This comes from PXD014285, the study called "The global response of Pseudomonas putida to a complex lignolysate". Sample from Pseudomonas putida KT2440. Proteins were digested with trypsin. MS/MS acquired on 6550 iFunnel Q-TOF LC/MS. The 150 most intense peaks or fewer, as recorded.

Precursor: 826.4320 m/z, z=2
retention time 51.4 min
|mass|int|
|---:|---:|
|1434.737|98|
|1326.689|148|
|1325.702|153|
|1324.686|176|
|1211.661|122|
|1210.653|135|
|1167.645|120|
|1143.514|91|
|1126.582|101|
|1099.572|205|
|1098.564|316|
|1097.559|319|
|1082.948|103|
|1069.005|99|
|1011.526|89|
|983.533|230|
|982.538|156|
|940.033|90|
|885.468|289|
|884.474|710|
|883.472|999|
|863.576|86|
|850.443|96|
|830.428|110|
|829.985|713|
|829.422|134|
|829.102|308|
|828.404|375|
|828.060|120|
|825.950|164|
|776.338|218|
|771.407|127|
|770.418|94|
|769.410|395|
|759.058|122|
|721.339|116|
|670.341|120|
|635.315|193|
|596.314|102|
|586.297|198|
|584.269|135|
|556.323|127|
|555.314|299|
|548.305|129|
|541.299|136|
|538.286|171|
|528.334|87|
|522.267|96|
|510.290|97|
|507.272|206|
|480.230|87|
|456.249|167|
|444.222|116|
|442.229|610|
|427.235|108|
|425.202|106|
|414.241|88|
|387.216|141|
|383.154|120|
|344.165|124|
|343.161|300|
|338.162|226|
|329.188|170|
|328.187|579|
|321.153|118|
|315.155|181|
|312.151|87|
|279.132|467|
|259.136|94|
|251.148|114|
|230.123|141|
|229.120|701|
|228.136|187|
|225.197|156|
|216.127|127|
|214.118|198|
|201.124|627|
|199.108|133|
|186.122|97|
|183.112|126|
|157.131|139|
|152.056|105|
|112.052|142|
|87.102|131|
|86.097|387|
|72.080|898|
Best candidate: DLVNLDVPSITFYR
Match probability: 99%
Modified residues: none | Formula: C76H118N18O23 | Calculated monoisotopic mass: 1650.8617 Da | Precursor error: -7.4 ppm | Explained intensity: 53% | Bond coverage: 8 of 13 | Protein's organism: Pseudomonas putida | Neutral mass: 1650.849 Da | Residues the ladder does not order: D1-L2, P8-I10, F12-R14
Assignments: {"72.080": "V immonium", "86.097": "L/I immonium", "186.122": "int(VN-CO)", "201.124": "a2", "214.118": "int(VN)", "228.136": "int(NL)", "229.120": "b2", "230.123": "b2+i", "321.153": "y2-NH3", "328.187": "b3", "329.188": "b3+i", "343.161": "int(NLD)", "344.165": "int(NLD)+i", "425.202": "b4-NH3", "442.229": "b4", "538.286": "b5-NH3", "555.314": "b5", "586.297": "y4", "670.341": "b6", "769.410": "b7", "770.418": "b7+i", "883.472": "y7", "884.474": "y7+i", "982.538": "y8", "1097.559": "y9", "1098.564": "y9+i", "1099.572": "y9+2i", "1167.645": "b11", "1210.653": "y10", "1211.661": "y10+i", "1324.686": "y11"}